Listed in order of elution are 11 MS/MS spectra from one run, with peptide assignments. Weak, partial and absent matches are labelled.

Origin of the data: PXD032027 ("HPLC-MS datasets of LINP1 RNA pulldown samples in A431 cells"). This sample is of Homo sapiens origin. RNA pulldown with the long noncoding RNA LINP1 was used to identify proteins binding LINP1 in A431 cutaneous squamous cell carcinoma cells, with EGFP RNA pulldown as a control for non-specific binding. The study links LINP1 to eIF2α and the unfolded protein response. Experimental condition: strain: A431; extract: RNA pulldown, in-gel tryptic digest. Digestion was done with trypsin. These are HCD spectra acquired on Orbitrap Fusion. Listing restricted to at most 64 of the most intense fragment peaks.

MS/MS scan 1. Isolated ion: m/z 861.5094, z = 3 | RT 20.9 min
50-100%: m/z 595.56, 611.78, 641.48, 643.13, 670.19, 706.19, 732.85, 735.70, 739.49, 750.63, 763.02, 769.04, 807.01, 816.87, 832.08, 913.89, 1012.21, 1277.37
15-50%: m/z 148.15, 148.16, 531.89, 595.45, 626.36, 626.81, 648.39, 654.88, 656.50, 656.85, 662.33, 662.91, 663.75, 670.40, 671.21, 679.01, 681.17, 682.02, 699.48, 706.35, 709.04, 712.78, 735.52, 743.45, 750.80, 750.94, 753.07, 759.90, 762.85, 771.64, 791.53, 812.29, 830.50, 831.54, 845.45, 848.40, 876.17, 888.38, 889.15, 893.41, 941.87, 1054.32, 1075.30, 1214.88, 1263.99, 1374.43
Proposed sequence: no confident match
Measured neutral mass: 2581.506 Da

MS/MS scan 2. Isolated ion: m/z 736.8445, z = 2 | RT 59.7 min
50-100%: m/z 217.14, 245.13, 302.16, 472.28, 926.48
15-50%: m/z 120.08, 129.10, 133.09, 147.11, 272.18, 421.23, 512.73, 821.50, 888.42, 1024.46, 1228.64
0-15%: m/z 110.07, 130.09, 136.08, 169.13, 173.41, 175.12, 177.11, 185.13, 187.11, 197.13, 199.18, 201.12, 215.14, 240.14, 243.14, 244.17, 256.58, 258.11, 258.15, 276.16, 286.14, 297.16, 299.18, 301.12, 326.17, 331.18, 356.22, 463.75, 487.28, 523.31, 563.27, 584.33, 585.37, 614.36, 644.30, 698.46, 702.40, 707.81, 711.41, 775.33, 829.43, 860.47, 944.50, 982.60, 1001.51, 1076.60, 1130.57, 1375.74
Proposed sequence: none found
Measured neutral mass: 1471.674 Da

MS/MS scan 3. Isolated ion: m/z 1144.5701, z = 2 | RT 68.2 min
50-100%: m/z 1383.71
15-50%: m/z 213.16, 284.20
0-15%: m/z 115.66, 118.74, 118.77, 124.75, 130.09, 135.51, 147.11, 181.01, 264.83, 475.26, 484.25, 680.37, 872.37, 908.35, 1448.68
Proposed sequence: VIAINVDDPDAANYNDINDVK (90%)
Modified residues: none; Mass error: +12.6 ppm; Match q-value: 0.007; Source protein: Inorganic pyrophosphatase (PPA1, Q15181); Measured neutral mass: 2287.126 Da; Residues whose order the peaks leave open: V1-I2, I4-D8, P9-I17, N18-V20
Annotation: 130.09 = y1-17 | 147.11 = y1 | 213.16 = b2 | 284.20 = b3 | 475.26 = y4 | 1448.68 = y13

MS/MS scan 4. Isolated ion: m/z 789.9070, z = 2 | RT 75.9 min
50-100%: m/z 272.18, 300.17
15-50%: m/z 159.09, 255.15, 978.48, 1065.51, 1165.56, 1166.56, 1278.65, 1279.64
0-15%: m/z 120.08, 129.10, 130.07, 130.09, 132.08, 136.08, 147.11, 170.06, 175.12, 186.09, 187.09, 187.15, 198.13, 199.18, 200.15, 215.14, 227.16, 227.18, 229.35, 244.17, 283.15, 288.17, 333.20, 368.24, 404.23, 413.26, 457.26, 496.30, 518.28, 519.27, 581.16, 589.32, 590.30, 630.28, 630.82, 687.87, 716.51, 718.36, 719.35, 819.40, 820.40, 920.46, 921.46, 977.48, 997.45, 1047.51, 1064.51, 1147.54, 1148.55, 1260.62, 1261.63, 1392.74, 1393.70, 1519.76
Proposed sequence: no confident match
Measured neutral mass: 1577.799 Da

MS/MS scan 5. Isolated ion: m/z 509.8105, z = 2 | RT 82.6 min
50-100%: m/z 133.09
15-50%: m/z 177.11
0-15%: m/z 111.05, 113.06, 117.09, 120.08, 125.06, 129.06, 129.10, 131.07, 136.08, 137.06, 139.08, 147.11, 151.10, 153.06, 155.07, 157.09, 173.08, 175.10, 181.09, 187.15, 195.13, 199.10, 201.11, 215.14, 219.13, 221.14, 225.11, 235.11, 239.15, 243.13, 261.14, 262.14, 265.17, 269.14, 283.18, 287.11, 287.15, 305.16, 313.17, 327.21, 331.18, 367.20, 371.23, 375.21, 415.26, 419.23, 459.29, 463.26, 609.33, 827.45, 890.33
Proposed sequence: none found
Measured neutral mass: 1017.606 Da

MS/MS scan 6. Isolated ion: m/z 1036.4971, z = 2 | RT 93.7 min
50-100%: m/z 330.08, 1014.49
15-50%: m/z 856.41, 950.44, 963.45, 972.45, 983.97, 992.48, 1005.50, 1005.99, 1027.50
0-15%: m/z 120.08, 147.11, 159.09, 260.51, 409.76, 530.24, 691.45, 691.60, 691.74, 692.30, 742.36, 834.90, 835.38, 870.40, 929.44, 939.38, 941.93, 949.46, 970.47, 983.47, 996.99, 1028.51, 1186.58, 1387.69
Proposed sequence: no peptide assigned
Measured neutral mass: 2070.980 Da

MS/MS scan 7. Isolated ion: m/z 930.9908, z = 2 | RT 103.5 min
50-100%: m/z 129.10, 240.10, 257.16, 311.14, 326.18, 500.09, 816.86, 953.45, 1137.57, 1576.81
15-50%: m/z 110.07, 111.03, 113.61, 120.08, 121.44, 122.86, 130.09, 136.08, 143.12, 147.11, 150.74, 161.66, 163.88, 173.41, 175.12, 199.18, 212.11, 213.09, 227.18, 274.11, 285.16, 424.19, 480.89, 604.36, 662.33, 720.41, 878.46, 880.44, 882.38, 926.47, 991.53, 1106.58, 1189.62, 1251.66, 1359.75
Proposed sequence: none found
Measured neutral mass: 1859.967 Da

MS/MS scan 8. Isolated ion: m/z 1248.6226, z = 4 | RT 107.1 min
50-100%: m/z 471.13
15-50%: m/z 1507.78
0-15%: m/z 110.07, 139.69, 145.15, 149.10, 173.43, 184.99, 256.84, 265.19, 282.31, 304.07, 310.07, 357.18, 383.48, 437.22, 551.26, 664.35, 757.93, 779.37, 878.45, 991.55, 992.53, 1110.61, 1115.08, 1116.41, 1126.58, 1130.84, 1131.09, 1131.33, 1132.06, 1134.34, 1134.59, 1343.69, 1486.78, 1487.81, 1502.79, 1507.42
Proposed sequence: unidentified
Measured neutral mass: 4990.461 Da

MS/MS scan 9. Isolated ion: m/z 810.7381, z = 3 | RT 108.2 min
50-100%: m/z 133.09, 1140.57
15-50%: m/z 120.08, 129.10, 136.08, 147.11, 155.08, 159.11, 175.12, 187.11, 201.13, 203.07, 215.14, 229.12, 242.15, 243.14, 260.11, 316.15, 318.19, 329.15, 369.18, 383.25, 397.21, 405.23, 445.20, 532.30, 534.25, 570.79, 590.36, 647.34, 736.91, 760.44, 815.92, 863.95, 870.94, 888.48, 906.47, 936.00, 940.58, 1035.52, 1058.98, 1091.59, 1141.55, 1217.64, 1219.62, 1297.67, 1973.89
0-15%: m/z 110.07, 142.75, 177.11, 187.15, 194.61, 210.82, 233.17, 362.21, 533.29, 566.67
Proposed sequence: unidentified
Measured neutral mass: 2429.192 Da

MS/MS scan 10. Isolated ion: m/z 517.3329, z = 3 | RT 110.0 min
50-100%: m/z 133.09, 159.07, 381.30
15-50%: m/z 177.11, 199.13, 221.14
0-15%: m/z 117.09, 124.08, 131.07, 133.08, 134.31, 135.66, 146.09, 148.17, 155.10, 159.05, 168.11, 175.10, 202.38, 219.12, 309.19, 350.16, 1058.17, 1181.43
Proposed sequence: unknown
Measured neutral mass: 1548.977 Da

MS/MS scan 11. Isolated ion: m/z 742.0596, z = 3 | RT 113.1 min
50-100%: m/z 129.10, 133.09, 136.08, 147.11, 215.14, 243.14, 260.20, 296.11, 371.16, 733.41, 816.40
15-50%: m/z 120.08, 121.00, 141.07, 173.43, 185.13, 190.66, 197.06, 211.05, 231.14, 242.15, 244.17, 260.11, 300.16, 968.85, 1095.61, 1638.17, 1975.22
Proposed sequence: unidentified
Measured neutral mass: 2223.157 Da